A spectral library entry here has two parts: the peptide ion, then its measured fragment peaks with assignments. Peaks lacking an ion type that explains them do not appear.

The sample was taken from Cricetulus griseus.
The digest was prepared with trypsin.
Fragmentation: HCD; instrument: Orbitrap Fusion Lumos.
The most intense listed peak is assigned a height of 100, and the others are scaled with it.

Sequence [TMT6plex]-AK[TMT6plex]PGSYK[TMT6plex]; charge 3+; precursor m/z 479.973
230.170	100	whole tag
273.213	9	a1+
301.208	15	b1+
329.737	12	b2++
376.277	22	y1+
390.727	2	y5++
450.289	4	b5++
531.822	2	b6++
539.340	7	y2+
569.356	9	y6++
626.372	6	y3+
630.471	3	a2+
658.466	6	b2+
683.392	11	y4+
762.435	2	y5-H2O+
780.446	61	y5+
Estimated confidence: near certain, 99%

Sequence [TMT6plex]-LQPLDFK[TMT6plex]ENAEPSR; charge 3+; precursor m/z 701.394
120.081	9	imm F
175.119	19	y1+
230.171	100	whole tag
298.140	4	int. AEP
315.260	17	a1+
326.172	4	int. PLD
342.179	54	y3-NH3+
343.255	34	b1+
359.205	35	y3+
443.319	8	a2+
471.314	43	b2+
559.285	4	y5+
650.907	5	b7++
653.853	40	y9++
673.327	13	y6+
695.392	5	prec-H2O+++
711.366	4	y10++
715.428	5	b8++
772.449	12	b9++
796.480	19	b5+
802.370	6	y7+
807.968	7	b10++
816.435	31	y12++
871.458	7	y13-H2O++
871.952	12	y13-NH3++
872.489	15	b11++
880.465	5	y13++
1421.725	4	y10+
1631.861	12	y12+
Estimated confidence: near certain, 99%